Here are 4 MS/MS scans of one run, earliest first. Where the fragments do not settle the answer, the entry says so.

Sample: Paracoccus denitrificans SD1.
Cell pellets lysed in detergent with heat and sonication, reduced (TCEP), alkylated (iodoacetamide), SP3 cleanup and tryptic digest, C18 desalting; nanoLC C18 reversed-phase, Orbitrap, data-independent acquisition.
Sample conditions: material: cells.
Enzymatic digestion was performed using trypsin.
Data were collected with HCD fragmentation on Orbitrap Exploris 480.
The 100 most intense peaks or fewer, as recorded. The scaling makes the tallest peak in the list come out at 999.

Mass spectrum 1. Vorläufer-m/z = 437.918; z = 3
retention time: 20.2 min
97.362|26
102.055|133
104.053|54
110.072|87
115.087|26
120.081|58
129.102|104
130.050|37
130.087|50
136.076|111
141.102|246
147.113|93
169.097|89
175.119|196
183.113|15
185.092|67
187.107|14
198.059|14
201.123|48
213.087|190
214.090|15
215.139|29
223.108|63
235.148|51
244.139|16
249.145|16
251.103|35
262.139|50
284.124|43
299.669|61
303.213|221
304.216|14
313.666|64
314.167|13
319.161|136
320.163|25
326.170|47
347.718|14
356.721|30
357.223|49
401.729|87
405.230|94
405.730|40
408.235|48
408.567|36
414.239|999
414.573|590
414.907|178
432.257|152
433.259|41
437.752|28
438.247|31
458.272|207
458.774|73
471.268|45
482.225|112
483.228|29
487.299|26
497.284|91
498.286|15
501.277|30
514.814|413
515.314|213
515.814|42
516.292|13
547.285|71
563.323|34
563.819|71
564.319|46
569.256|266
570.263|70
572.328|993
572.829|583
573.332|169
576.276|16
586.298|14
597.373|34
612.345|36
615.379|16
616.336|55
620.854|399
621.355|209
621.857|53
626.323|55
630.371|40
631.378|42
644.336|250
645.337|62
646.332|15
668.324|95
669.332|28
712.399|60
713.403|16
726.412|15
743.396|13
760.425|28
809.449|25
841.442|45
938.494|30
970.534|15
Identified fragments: none made
Candidate peptides: unidentified

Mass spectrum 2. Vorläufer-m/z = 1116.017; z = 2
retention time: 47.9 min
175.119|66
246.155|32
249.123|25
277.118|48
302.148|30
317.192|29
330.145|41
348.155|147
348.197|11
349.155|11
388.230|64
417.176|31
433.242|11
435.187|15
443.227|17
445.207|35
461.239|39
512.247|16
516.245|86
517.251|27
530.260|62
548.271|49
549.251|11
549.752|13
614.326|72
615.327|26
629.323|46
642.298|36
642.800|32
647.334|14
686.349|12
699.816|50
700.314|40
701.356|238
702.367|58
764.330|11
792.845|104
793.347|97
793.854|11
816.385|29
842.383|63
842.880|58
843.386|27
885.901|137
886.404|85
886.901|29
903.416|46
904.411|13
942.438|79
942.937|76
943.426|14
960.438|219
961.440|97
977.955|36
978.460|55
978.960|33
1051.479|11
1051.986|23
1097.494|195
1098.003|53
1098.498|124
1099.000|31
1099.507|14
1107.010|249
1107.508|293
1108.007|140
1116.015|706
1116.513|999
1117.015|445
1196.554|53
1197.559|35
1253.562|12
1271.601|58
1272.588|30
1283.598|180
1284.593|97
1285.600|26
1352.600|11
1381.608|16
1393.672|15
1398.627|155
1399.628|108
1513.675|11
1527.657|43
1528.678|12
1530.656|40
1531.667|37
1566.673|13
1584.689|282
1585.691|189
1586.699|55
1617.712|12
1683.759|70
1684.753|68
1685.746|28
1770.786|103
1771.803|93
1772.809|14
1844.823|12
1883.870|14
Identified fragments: none made
Candidate peptides: not identified

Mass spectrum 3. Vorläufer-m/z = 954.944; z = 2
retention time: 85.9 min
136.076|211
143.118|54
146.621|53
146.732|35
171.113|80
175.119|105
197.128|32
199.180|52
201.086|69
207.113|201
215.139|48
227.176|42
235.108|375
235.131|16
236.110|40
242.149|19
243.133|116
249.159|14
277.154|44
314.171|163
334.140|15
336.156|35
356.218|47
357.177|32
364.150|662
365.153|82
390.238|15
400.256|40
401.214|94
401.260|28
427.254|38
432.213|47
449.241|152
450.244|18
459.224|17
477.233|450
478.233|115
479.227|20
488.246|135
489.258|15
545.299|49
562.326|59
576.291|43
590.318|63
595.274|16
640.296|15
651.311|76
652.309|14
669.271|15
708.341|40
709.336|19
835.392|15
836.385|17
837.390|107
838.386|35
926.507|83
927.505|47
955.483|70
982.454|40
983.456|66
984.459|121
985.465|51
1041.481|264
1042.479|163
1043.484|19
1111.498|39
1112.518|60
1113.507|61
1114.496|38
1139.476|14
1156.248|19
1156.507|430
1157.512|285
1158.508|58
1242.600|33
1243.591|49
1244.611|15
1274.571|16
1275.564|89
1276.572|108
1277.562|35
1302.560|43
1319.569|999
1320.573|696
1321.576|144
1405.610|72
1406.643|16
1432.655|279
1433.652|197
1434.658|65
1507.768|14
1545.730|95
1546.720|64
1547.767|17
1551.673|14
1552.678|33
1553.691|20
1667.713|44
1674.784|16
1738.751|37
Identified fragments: none made
Candidate peptides: none found
Part of the spectrum fits: AVADFEYEFQMVGMNR (2+, m/z 953.93): b2 at 171.113, y1 at 175.119, b3 at 242.149, b4 at 357.177, y5 at 576.291, y7 at 835.392, y8 at 982.454, y9 at 1111.498, y10 at 1274.571

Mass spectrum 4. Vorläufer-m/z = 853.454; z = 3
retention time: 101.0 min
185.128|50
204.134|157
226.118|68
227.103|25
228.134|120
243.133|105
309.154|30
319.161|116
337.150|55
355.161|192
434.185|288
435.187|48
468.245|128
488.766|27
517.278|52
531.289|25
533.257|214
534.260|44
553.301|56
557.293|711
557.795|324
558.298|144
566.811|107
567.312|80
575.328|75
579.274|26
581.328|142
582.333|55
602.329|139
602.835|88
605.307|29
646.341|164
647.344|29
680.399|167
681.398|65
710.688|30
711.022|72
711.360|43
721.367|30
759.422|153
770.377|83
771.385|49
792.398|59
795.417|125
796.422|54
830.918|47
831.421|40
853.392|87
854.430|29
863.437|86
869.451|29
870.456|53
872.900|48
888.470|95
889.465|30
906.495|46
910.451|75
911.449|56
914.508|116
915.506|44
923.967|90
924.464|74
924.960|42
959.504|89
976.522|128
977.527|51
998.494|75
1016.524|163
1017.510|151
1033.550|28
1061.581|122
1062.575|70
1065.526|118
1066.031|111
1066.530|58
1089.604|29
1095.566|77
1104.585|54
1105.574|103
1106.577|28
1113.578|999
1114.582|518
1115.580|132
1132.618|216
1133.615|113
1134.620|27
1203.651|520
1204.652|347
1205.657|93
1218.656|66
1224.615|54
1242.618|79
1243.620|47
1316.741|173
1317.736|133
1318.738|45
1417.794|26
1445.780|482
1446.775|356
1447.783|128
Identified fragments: none made
Candidate peptides: none found